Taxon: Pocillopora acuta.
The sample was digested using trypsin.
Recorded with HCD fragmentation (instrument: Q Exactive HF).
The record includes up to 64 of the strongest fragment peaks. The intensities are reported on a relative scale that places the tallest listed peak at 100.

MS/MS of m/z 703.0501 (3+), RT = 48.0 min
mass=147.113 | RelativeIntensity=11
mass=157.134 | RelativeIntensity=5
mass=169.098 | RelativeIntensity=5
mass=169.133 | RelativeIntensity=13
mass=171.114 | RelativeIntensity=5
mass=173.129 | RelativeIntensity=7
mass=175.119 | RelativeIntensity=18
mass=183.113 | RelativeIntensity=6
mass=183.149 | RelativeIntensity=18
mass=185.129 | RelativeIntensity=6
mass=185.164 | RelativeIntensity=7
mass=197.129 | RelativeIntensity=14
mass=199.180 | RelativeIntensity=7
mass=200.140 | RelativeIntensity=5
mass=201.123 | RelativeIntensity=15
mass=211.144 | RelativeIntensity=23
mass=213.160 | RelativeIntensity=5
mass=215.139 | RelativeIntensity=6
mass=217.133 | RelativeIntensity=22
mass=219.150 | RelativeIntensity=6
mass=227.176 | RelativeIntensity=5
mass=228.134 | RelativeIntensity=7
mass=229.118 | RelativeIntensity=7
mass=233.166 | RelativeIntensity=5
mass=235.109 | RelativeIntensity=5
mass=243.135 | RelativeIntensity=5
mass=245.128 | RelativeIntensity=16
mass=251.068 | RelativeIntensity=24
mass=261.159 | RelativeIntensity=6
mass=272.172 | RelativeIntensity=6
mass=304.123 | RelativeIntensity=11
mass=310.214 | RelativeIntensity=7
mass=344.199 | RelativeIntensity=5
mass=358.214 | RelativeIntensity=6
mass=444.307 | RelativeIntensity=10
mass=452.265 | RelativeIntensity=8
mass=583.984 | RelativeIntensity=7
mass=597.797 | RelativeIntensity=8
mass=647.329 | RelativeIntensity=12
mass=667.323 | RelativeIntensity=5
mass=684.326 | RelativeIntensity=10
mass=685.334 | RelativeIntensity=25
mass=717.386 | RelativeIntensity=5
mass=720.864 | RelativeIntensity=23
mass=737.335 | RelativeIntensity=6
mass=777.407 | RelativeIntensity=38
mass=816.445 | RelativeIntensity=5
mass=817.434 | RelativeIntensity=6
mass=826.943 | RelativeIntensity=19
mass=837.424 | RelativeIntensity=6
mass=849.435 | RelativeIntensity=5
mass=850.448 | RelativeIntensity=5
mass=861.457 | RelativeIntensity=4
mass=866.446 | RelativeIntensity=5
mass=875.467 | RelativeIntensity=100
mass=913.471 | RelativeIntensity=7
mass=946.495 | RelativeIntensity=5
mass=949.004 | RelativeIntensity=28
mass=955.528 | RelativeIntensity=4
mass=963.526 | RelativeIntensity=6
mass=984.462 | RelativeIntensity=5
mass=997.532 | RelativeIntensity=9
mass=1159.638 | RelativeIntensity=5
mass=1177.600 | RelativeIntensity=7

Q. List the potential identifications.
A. LPFPVLFVSAGEGYADLRR
Posterior probability: 0.99
Other candidates: n/a

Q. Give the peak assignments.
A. [(875.467, "y16²⁺"), (777.407, "y14²⁺"), (949.004, "y17²⁺"), (211.144, "b2"), (720.864, "y13²⁺"), (217.133, "int PF-CO"), (826.943, "y15²⁺"), (175.119, "y1"), (183.149, "a2"), (245.128, "int PF"), (201.123, "int DL-CO"), (197.129, "int PV"), (169.133, "int PV-CO"), (647.329, "y12²⁺"), (444.307, "y3"), (997.532, "y18²⁺"), (597.797, "y11²⁺"), (185.164, "int VL-CO"), (583.984, "y16³⁺"), (310.214, "int PVL"), (229.118, "int DL"), (358.214, "b3"), (261.159, "int LF"), (233.166, "int LF-CO"), (850.448, "y7"), (344.199, "int FPV"), (235.109, "int YA"), (213.160, "int VL")]